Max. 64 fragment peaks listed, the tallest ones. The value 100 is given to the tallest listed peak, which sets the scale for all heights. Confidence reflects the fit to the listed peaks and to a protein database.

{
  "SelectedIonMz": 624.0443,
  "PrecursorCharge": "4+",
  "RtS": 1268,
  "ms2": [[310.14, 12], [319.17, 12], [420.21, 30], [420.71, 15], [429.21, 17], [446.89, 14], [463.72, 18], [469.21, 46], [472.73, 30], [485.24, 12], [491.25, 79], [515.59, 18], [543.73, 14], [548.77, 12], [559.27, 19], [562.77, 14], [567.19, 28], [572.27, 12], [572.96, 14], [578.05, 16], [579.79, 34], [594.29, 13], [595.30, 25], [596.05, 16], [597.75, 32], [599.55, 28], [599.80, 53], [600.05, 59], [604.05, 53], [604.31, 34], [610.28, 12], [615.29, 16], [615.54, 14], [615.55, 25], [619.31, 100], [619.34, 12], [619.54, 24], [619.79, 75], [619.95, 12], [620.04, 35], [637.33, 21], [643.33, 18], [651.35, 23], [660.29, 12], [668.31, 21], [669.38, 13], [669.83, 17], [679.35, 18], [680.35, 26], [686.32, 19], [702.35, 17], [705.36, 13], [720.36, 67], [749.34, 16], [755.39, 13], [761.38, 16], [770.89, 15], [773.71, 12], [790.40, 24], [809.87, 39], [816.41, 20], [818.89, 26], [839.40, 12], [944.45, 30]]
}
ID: DRQS[Phospho]PLHGNHITISHTQATGSR [99%]
Modified residues: phosphorylation on S4 | Elemental formula: C99H162N37O37P | Error: -7.6 ppm | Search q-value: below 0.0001 | Protein's organism: Homo sapiens
Fragment ions: y3 (319.17), y4 (420.21), y8(2+) (429.21), y9-H2O(2+) (463.72), b4-H3PO4 (469.21), y9(2+) (472.73), y5 (491.25), b10-H3PO4(2+) (562.77), b4 (567.19), y16(3+) (572.96), y11(2+) (579.79), parent-H3PO4(4+) (599.55), parent-H3PO4(4+) isotope (599.80), parent-H3PO4(4+) 2nd isotope (600.05), y6 (619.31), parent-H2O(4+) (619.54), parent-NH3(4+) (619.79), parent-NH3(4+) isotope (620.04), b11(2+) (668.31), b12-H3PO4(2+) (669.83), b6-H3PO4 (679.35), y7-H2O (702.35), y7 (720.36), y15(2+) (790.40), b14-H2O(2+) (809.87), b7-H3PO4 (816.41), b14(2+) (818.89), y8-H2O (839.40), y9 (944.45)

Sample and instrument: Material from Homo sapiens was analysed. Enzyme: trypsin. For these measurements the instrument was autoflex.